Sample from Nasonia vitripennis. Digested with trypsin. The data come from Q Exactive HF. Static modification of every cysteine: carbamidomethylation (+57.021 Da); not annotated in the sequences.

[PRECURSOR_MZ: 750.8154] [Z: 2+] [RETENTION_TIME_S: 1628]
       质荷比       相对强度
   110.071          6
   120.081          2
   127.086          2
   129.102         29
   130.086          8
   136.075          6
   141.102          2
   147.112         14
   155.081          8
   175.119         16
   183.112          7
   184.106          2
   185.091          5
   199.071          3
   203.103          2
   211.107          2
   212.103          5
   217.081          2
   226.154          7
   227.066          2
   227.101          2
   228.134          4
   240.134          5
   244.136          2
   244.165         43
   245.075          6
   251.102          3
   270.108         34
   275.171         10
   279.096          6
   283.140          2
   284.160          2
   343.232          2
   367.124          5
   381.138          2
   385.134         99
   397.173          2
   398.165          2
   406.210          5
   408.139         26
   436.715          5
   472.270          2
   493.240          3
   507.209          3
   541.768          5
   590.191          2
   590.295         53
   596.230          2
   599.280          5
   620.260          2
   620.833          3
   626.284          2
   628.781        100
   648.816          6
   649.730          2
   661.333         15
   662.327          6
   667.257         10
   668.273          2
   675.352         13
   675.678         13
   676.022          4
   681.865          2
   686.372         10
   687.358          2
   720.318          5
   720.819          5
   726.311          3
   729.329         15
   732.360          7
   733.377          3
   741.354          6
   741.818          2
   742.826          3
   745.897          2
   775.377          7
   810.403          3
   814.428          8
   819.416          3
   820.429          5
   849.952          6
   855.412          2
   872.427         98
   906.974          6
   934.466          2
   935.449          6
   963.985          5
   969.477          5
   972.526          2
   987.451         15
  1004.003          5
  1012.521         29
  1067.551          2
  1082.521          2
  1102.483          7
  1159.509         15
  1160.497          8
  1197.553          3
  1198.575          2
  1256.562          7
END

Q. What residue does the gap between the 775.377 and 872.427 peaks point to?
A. The interval measures 97.050 and matches proline (P), residue mass 97.053.

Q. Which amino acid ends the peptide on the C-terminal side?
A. Lysine [K].

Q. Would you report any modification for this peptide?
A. Modifications to report: none.

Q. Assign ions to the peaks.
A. 147.11 [y1]; 275.17 [y3]; 406.21 [y4]; 493.24 [y5]; 590.30 [y6]; 661.33 [y7]; 775.38 [y8]; 872.43 [y9]; 436.72 [y9^2+]; 987.45 [y10]; 1102.48 [y11]; 1159.51 [y12]; 1256.56 [y13]; 628.78 [y13^2+]; 245.08 [b2]; 129.10 [y1-18]; 130.09 [y1-17]; 855.41 [y9-17]; 620.26 [y13-17^2+]; 227.07 [b2-18]; 381.14 [b4-18]; 217.08 [a2]; 741.82 [prec-18^2+]; 270.11 [internal DPG]; 283.14 [internal PNA]; 385.13 [internal DPGD]; 398.17 [internal DPNA]; 596.23 [internal PGDDPN]

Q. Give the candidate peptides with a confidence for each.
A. EDPGDDPNAPSMGAK [very strong, 99%]

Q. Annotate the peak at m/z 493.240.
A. The ion y5 accounts for m/z 493.240: the last 5 residues (SMGAK), charge 1+.

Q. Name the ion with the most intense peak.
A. m/z: 628.781 | Ion: y13^2+ | Description: the last 13 residues (PGDDPNAPSMGAK), charge 2+

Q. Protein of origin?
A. Bifunctional glutamate/proline--tRNA ligase (A0A7M7QFY7), residues 1652 to 1666.

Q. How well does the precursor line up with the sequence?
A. The theoretical m/z is 750.8172, which gives an error of -2.4 ppm.